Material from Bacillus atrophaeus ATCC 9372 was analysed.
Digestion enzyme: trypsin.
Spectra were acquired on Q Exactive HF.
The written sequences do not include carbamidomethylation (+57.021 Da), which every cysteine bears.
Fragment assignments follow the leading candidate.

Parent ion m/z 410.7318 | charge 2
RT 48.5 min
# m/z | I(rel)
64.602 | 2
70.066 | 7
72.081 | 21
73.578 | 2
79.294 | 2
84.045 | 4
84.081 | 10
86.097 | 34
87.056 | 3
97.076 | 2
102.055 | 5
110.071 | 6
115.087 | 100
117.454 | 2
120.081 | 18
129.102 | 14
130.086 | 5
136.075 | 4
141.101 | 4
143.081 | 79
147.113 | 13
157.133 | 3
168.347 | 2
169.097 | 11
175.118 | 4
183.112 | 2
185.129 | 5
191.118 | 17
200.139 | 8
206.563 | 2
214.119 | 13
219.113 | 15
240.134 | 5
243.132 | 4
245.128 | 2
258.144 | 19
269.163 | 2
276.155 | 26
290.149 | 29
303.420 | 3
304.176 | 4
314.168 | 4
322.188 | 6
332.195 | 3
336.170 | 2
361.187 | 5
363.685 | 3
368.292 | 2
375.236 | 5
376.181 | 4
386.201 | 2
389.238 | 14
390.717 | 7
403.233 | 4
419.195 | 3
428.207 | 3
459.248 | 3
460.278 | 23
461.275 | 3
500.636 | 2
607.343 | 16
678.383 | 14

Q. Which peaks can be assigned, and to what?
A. 84.045 immonium E-H2O, 84.081 immonium K-NH3, 86.097 immonium L/I, 102.055 immonium E, 115.087 a2+, 120.081 immonium F, 129.102 y1-H2O+, 130.086 y1-NH3+, 143.081 b2+, 147.113 y1+, 157.133 internal AI-CO, 185.129 internal AI, 191.118 internal AF-CO, 214.119 b3+, 219.113 internal AF, 243.132 internal IE, 258.144 y2-H2O+, 276.155 y2+, 290.149 internal AAF, 304.176 y5++, 314.168 internal AIE, 332.195 internal FAI, 361.187 b4+, 389.238 y3+, 403.233 internal AFAI, 460.278 y4+, 607.343 y5+, 678.383 y6+

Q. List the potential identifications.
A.
  AAAFAIEK [99%]

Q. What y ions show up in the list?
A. y1, y2, y3, y4, y5 and y6.